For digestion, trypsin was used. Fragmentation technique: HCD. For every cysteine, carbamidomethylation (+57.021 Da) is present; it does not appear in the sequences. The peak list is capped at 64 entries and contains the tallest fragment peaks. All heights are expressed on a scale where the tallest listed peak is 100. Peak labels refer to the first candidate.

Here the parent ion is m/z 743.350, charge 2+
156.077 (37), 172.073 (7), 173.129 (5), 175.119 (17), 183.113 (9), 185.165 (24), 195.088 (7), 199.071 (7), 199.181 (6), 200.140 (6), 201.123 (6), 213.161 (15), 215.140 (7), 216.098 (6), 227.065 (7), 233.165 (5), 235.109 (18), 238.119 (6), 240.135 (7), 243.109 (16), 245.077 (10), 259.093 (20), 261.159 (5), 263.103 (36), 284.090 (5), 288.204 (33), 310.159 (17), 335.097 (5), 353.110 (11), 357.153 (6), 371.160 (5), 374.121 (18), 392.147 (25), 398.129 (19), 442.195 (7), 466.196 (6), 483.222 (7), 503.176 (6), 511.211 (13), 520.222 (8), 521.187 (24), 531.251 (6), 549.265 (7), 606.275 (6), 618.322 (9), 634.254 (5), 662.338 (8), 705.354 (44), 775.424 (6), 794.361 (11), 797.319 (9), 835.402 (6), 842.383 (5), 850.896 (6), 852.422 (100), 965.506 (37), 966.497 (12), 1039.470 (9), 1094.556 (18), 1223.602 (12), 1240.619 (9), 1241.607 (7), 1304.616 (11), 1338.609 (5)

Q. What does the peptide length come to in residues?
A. 12 residues long.

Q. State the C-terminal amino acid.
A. Arginine [R].

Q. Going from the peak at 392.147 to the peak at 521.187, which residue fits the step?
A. The residue mass of glutamate (E) is 129.043, which matches the gap of 129.040.

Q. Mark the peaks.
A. y1 at 175.12, y2 at 288.20, y5 at 618.32, y6 at 705.35, y7 at 852.42, y8 at 965.51, y9 at 1094.56, y10 at 1223.60, y11 at 1338.61, b2 at 263.10, b3 at 392.15, b4 at 521.19, y7-NH3 at 835.40, b4-H2O at 503.18, a2 at 235.11, TN internal at 216.10, DE-H2O internal at 227.07, IF-CO internal at 233.17, DE internal at 245.08, EE internal at 259.09, IF internal at 261.16, DEE internal at 374.12

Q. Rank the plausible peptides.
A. FDEEIFSTNDLR
Assignment confidence: 99%